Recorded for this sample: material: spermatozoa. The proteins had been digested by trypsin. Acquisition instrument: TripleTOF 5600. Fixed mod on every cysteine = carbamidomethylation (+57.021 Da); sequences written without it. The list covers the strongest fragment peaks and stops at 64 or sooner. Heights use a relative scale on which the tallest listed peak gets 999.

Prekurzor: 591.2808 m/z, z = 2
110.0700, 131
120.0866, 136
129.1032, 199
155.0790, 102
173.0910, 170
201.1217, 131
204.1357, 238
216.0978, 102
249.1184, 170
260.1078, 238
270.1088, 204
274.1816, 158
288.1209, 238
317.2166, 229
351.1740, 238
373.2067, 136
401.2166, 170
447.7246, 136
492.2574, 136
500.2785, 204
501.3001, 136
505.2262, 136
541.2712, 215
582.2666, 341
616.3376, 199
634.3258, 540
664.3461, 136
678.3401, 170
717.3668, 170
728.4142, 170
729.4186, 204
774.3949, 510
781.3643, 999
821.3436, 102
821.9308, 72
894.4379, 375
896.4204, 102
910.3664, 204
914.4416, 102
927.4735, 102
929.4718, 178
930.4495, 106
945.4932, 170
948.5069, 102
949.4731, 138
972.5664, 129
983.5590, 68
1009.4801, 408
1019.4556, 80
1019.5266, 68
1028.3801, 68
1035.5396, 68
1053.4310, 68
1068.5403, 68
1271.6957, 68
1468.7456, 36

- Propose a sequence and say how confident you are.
  - ATDIM[Oxidation]DAMLGK (strong, 95%)

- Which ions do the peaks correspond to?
  781.3643 y_7, 634.3258 y_6, 1009.4801 y_9, 894.4379 y_8, 582.2666 precursor-H2O++, 204.1357 y_2, 288.1209 b_3, 317.2166 y_3, 270.1088 b_3-H2O, 129.1032 y_1-H2O, 173.0910 b_2, 717.3668 y_7-CH4SO, 447.7246 y_8++, 155.0790 b_2-H2O

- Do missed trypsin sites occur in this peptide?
  Zero.

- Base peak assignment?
  It is y_7 at m/z 781.3643: the last 7 residues (MDAMLGK), charge 1+.

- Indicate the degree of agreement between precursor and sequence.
  Calculated m/z: 591.2807; error: +0.2 ppm.